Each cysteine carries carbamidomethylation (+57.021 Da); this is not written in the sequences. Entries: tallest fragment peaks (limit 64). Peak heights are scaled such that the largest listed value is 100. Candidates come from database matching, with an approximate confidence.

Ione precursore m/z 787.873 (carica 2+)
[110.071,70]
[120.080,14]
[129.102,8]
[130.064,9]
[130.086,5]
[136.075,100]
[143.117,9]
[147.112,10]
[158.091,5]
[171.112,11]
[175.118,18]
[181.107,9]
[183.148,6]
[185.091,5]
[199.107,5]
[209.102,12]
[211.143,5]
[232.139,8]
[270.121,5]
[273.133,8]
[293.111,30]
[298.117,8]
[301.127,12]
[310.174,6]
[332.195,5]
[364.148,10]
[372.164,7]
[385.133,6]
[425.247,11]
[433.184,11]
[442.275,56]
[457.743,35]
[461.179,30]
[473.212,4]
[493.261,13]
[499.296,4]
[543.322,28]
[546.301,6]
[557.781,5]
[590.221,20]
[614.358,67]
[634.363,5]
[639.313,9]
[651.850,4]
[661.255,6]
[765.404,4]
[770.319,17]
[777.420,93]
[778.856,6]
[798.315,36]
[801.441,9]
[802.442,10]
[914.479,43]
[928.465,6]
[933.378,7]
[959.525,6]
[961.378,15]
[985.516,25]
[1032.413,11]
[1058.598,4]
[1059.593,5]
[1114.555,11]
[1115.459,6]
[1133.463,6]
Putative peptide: (-17.03)-QWYEAHYATPLGR, 0.99
PTMs: cyclisation to pyroglutamate on the N-terminus
Explained intensity: 87%
Cleavages seen: 10 of 12
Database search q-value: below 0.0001
Protein: 40S ribosomal protein S8 (RPS8, A0A671WHK1)
Protein positions: 141-153
Species: Sparus aurata
Neutral mass: 1573.731 Da
Marked peaks: {"y(1)": 175.118, "y(2)": 232.139, "y(4)": 442.275, "y(5)": 543.322, "y(6)": 614.358, "y(7)": 777.420, "y(8)": 914.479, "y(8)²⁺": 457.743, "y(9)": 985.516, "y(9)²⁺": 493.261, "y(10)": 1114.555, "y(10)²⁺": 557.781, "y(11)²⁺": 639.313, "b(2)": 298.117, "b(3)": 461.179, "b(4)": 590.221, "b(5)": 661.255, "b(6)": 798.315, "b(7)": 961.378, "b(8)": 1032.413, "b(9)": 1133.463, "y(1)-NH3": 158.091, "y(4)-NH3": 425.247, "b(9)-H2O": 1115.459, "a(2)": 270.121, "a(3)": 433.184, "a(6)": 770.319, "a(7)": 933.378, "p-H2O²⁺": 778.856, "internal LG-CO": 143.117, "internal LG": 171.112, "internal AH-CO": 181.107, "internal PL-CO": 183.148, "internal TP": 199.107, "internal AH": 209.102, "internal PL": 211.143, "internal HY-CO": 273.133, "internal YE": 293.111, "internal HY": 301.127, "internal YEA": 364.148, "internal AHY": 372.164, "internal HYAT": 473.212, "imm(H)": 110.071, "imm(Y)": 136.075}

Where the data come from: The specimen is from Sparus aurata. Gilthead seabream were exposed to mild and more intense levels of different stressors (overcrowding, repeated net-handling, hypoxia) in triplicate tanks, with four fish per tank sampled. Skin mucus proteomes were profiled by shotgun proteomics to find minimally invasive stress biomarkers and stress-related pathway changes. Sample details: material: skin mucus; treatment: repeated net-handling. Proteolysis was carried out with trypsin. Spectra were acquired on Q Exactive.